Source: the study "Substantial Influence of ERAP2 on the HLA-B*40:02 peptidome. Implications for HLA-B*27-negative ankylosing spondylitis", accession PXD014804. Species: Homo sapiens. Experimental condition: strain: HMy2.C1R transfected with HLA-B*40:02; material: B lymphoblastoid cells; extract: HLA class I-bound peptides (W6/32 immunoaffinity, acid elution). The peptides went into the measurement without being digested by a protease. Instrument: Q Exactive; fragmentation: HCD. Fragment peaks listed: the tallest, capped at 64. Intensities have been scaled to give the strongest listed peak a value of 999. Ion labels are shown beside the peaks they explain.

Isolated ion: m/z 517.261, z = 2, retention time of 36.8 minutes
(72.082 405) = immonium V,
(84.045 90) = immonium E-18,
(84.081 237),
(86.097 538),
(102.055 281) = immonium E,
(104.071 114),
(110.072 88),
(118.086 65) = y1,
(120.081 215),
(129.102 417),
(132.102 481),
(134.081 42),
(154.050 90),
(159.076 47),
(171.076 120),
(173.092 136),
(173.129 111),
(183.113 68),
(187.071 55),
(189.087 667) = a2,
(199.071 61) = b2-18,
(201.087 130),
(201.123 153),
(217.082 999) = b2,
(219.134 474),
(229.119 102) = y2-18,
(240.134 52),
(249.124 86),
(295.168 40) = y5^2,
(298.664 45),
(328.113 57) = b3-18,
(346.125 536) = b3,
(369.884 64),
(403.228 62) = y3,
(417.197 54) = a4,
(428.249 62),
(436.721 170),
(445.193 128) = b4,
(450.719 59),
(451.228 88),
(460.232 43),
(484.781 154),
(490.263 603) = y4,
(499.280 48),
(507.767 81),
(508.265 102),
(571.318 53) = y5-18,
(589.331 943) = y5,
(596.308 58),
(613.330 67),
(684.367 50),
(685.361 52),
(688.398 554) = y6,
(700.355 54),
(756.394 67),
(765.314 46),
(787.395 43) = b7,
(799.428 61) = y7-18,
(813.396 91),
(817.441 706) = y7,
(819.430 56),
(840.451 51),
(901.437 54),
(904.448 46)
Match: SEEVVSREV 99%
Theoretical neutral mass: 1032.5088 Da
Explained intensity: 55%
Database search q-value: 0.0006
Protein: Prelamin-A/C (LMNA, P02545)
Residues: 66-74
Protein's organism: Homo sapiens
Neutral mass: 1032.507 Da
Order not fixed by the main ion series: S1-E2